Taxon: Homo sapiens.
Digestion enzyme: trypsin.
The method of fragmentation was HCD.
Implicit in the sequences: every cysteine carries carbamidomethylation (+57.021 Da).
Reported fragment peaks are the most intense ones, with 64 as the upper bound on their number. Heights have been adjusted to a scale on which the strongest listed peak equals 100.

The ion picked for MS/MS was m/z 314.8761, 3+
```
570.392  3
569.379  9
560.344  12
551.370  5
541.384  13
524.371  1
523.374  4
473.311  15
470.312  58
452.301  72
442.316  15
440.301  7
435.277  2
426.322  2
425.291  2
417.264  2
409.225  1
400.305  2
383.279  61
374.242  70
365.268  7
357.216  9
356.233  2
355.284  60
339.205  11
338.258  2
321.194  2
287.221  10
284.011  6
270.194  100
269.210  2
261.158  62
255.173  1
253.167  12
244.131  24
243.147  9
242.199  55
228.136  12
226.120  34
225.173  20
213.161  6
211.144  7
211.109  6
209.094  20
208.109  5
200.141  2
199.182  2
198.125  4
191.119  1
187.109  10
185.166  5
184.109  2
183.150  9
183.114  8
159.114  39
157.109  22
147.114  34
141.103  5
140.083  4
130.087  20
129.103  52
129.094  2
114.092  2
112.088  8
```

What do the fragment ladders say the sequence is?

Given a precursor m/z of 314.8761 and a charge of 3+, the neutral mass equals 941.606 Da.

y fragments, read from the C-terminus, starting with one water and one proton (19.018):
y1 147.114: +128.096 = K
y2 261.158: +114.044 = N
y3 374.242: +113.084 = L/I
y4 473.311: +99.069 = V
y5 560.344: +87.033 = S
What remains between the final y ion and the whole peptide (MH+)? 382.27 = a gap (residues unknown)

b series, N-terminal end first, starting from the mass of a proton (1.007):
b2 270.194: +269.187 = a gap (could be L/I + R, in either order)
b3 383.279: +113.085 = L/I
b4 470.312: +87.033 = S
b5 569.379: +99.067 = V
From the last b ion to the whole peptide (MH+, less water): 355.22 = a gap (residues unknown)

So far the sequence reads (269.187 Da)LSVLNK, with masses in place of the unread parts. L is written for L/I.

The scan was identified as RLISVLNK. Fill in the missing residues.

RL weighs 269.185, for the gap of 269.187.
Its calculated mass is 941.602 Da, and the precursor gives 941.606.

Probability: 0.99
Assignments: 270.194 = b2, 452.301 = b4-H2O, 374.242 = y3, 261.158 = y2, 383.279 = b3, 355.284 = a3, 470.312 = b4, 242.199 = a2, 129.103 = y1-H2O, 159.114 = int(SV-CO), 147.114 = y1, 244.131 = y2-NH3, 130.087 = y1-NH3, 442.316 = a4, 473.311 = y4, 541.384 = a5, 253.167 = b2-NH3, 560.344 = y5, 228.136 = int(LN), 187.109 = int(SV), 569.379 = b5, 357.216 = y3-NH3, 243.147 = y2-H2O, 112.088 = imm. R-NH3, 365.268 = b3-H2O, 213.161 = int(VL), 185.166 = int(VL-CO), 551.370 = b5-H2O, 356.233 = y3-H2O, 200.141 = int(LN-CO)